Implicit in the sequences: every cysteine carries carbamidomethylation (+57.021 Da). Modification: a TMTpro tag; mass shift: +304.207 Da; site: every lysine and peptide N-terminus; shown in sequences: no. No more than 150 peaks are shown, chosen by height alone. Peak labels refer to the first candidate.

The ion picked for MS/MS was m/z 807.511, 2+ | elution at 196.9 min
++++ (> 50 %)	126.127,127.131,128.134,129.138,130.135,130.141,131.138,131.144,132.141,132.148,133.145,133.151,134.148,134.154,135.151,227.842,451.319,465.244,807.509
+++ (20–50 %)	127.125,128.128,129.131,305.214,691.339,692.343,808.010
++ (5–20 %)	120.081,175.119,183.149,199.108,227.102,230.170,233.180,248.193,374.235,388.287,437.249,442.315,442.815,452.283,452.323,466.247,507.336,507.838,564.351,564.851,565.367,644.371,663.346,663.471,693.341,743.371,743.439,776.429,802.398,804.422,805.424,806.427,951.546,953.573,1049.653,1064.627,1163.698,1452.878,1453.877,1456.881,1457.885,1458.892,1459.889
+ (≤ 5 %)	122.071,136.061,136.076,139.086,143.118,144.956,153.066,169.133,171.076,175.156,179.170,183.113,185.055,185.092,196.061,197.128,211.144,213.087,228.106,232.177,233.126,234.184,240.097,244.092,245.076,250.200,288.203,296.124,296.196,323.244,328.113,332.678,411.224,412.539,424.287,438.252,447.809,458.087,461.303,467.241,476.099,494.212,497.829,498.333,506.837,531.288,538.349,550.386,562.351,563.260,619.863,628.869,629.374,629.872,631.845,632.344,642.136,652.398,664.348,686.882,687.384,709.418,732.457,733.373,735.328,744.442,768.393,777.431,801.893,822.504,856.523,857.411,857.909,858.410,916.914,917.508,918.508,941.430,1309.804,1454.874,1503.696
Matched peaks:
* 120.081 = immonium F
* 126.127 = reporter ion
* 127.125 = reporter ion
* 127.131 = reporter ion
* 128.128 = reporter ion
* 128.134 = reporter ion
* 129.131 = reporter ion
* 129.138 = reporter ion
* 130.135 = reporter ion
* 130.141 = reporter ion
* 131.138 = reporter ion
* 131.144 = reporter ion
* 132.141 = reporter ion
* 132.148 = reporter ion
* 133.145 = reporter ion
* 133.151 = reporter ion
* 134.148 = reporter ion
* 134.154 = reporter ion
* 135.151 = reporter ion
* 305.214 = tag ion
* 424.287 = a1
* 451.319 = y1
* 452.283 = b1
* 452.323 = y1 isotope
* 550.386 = y2
* 565.367 = b2
* 652.398 = b3
* 663.471 = y3
* 709.418 = b4
* 807.509 = prec²⁺
* 808.010 = prec²⁺ isotope
* 822.504 = b5
* 951.546 = b6
* 1049.653 = y7
* 1064.627 = b7
* 1163.698 = b8
Proposed peptide: FLSGLELVK (99%)
Mods: only the fixed ones
Chemical formula: C64[13C]14H130N12[15N]4O19
Theoretical neutral mass: 1613.0049 Da
Matched intensity: 65%
Bonds covered: 8 of 8
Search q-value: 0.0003
Protein: EKC/KEOPS complex subunit TP53RK (TP53RK, Q96S44)
Location: 32-40
Taxon: Homo sapiens
Observed mass: 1613.007 Da
Order taken from the database: none

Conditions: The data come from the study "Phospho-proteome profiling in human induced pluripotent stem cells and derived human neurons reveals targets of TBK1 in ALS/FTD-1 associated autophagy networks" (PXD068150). Biological source: Homo sapiens. Recorded for this sample: method: TMTpro 18-plex, Orbitrap HCD MS2. enzyme=trypsin. The experiment used HCD for fragmentation.